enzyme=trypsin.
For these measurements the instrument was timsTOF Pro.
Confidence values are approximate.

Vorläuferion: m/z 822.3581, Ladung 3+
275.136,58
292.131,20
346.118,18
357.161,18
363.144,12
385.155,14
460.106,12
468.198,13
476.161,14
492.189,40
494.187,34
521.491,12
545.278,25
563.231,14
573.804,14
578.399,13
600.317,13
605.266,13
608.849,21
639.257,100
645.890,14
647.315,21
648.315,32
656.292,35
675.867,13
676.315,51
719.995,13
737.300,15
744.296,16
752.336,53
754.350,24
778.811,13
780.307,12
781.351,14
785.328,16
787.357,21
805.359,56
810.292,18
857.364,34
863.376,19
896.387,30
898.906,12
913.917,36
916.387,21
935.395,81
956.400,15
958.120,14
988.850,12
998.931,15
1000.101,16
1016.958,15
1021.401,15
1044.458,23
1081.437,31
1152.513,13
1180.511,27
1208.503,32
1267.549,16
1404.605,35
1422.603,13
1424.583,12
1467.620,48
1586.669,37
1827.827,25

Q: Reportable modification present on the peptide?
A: Yes, it has carbamidomethylation on C3, oxidation on M9 and carbamidomethylation on C18.

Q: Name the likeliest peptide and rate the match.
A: {"ITC(cam)LGMEEM(ox)VNQYQLFGC(cam)QQ": 0.99}

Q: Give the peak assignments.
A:
  275.14 y2+
  492.19 y4+
  639.26 y5+
  752.34 y6+
  545.28 b5+
  676.32 b6+
  805.36 b7+
  1081.44 b9+
  1180.51 b10+
  1422.60 b12+
  863.38 y7-NH3+
  357.16 b3-H2O+
  787.36 b7-H2O+
  916.39 b8-H2O+
  1404.61 b12-H2O+
  1152.51 a10+
  346.12 int GC(cam)Q